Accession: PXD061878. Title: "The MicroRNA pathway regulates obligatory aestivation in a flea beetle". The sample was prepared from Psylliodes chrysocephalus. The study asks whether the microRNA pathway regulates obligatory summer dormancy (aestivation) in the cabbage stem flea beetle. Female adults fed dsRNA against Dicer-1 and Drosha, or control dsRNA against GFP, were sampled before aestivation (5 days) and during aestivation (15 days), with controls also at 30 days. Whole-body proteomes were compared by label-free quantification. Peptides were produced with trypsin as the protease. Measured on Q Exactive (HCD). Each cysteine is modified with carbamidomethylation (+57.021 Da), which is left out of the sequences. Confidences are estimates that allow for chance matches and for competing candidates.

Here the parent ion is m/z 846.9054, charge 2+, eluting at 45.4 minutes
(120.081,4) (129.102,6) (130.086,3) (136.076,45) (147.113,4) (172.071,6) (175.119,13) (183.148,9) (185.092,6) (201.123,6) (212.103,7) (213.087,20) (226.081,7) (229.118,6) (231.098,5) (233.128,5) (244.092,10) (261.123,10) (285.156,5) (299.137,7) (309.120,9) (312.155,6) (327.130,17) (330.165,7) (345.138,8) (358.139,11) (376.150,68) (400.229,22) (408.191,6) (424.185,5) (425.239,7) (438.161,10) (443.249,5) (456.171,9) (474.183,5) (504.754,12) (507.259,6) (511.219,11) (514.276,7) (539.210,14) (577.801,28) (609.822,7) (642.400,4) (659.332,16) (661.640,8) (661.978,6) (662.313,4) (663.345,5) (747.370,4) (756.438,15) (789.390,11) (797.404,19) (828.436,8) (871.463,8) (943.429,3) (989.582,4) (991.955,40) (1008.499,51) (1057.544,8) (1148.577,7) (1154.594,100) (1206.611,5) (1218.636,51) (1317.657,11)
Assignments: 136.076: Imm-Y | 175.119: y1 | 185.092: a2 | 212.103: internal NP | 213.087: b2 | 233.128: internal PY-CO | 261.123: internal PY | 327.130: internal DNP | 358.139: b3-H2O | 376.150: b3 | 424.185: internal PYY | 456.171: internal DNPE | 511.219: a4 | 539.210: b4 | 577.801: y9++ | 659.332: y10++ | 756.438: y6 | 789.390: y12++ | 871.463: y7 | 1057.544: y8 | 1154.594: y9 | 1317.657: y10
Likeliest peptide: DPYYPWDNPELKR
Confidence: 99%
Other candidates: -
Modified residues: none | Molecular formula: C79H109N19O23 | Cleavages seen: 8 of 12 | Source protein: NADH dehydrogenase [ubiquinone] 1 beta subcomplex subunit 8, mitochondrial (PSYICH_LOCUS11089, A0A9P0CZ06) | Location: 84-96 | Species: Psylliodes chrysocephalus | Observed mass: 1691.796 Da | Stretches of unproven order: N8-K12